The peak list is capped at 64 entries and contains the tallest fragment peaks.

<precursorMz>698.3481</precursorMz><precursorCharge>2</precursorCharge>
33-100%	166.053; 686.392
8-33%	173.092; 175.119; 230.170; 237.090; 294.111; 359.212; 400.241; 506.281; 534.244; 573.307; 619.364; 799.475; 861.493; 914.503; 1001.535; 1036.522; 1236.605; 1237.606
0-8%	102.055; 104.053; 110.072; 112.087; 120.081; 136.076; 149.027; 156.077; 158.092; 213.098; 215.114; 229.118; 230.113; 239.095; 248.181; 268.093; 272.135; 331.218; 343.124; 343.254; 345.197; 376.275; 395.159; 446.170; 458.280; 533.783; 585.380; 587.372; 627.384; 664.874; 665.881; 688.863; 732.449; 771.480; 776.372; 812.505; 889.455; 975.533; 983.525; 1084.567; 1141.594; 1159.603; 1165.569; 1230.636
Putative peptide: [TMT6plex]-DLDLIDSTGAM[Oxidation] (high, 99%)
Molecular formula: C55[13C]4H99N12[15N]O23S
Theoretical neutral mass: 1394.6802 Da
Share of listed intensity explained: 59%
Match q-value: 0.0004
Source protein: Glycine betaine ABC transporter substrate-binding protein (DQK91_03140, A0A6P1ZJF1)
Residues: 162-172
Organism: Oceanidesulfovibrio marinus
Measured neutral mass: 1394.682 Da
Cleavage: one end was not made by the enzyme
Fragment assignments:
y1: 166.053
b4: 686.392
b6: 914.503
b3: 573.307
y2: 237.090
cleaved tag: 230.170
b5: 799.475
y3: 294.111
y2-CH4SO: 173.092
b7: 1001.535
y4: 395.159
b9: 1159.603
int. LD: 229.118
b1: 345.197
b7-H2O: 983.525
y3-CH4SO: 230.113
b10: 1230.636
b8-H2O: 1084.567
a5: 771.480
b9-H2O: 1141.594
Imm-M: 104.053
y1-CH4SO: 102.055
b2: 458.280

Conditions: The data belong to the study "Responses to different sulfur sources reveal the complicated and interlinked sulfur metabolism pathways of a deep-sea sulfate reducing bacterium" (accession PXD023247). Sample source (organism): Oceanidesulfovibrio marinus. Sample details: run type: fraction series; strain: CS1; material: cells. Digestion protease: trypsin. Fragmentation: HCD; instrument: Q Exactive Plus.